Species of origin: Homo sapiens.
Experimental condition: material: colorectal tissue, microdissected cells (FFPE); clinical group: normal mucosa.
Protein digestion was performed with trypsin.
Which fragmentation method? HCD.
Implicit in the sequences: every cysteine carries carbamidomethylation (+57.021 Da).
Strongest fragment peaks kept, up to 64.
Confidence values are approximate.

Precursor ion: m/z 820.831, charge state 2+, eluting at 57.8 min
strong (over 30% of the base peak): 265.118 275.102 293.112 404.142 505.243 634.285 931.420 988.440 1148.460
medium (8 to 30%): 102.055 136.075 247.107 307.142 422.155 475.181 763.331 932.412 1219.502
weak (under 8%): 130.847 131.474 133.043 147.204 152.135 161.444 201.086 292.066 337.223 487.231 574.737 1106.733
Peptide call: EYQ(+0.98)ACGPAEEPTCK
Estimated confidence: 0.99
Mods: deamidation on Q3; Molecular formula: C67H101N17O27S2; From protein: Mucin-2 (MUC2, Q02817); Organism: Homo sapiens; Residues the ladder does not order: E1-Y2, P7-A8, P11-T12, C13-K14
Peak labels:
| m/z | ion |
|---|---|
| 102.055 | a1 |
| 133.043 | imm(C(cam)) |
| 136.075 | imm(Y) |
| 201.086 | internal Q(+0.98)A |
| 265.118 | a2 |
| 275.102 | b2-18 |
| 293.112 | b2 |
| 307.142 | y2 |
| 404.142 | b3-18 |
| 422.155 | b3 |
| 475.181 | b4-18 |
| 487.231 | y4-18 |
| 505.243 | y4 |
| 574.737 | y10^2+ |
| 634.285 | y5 |
| 763.331 | y6 |
| 931.420 | y8 |
| 988.440 | y9 |
| 1148.460 | y10 |
| 1219.502 | y11 |